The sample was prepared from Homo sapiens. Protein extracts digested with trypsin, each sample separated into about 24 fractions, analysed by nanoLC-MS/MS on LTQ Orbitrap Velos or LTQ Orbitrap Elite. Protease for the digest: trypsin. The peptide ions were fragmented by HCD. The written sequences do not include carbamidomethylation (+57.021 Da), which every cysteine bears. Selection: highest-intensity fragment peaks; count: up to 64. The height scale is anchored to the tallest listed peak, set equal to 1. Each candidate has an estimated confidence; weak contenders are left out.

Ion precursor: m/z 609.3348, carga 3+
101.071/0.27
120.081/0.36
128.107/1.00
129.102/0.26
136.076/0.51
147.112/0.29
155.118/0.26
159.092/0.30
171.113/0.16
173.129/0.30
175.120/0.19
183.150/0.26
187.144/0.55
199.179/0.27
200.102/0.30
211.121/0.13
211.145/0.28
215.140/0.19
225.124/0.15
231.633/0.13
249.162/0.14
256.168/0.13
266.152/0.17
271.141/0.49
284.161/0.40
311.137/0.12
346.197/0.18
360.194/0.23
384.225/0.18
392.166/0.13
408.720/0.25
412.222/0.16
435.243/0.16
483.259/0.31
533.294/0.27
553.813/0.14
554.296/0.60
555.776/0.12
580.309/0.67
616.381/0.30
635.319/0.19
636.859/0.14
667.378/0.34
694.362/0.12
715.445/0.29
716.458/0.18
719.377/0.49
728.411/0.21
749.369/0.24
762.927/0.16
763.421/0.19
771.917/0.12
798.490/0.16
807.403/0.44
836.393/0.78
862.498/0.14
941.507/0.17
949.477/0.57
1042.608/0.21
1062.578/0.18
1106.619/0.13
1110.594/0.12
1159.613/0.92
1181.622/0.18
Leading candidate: [+42.0106]-LQQAALPLLSNAECKK
Estimated confidence: secure
Runners-up: none
Chemical formula: C79H136N22O25S; Precursor mass error: +3.2 ppm; Matched intensity: 54%; Bonds covered: 12 of 15; Observed mass: 1824.983 Da
Peaks accounted for:
101.071,immonium Q
128.107,a1
129.102,y1-H2O
147.112,y1
183.150,int. LP-CO
200.102,int. QA
211.145,int. LP
256.168,a2
266.152,b2-H2O
271.141,int. QAA
284.161,b2
384.225,a3
412.222,b3
435.243,y3
483.259,b4
554.296,b5
580.309,y10++
635.319,y5
636.859,y11++
667.378,b6
749.369,y6
762.927,y14-H2O++
763.421,y14-NH3++
771.917,y14++
836.393,y7
949.477,y8
1062.578,y9
1159.613,y10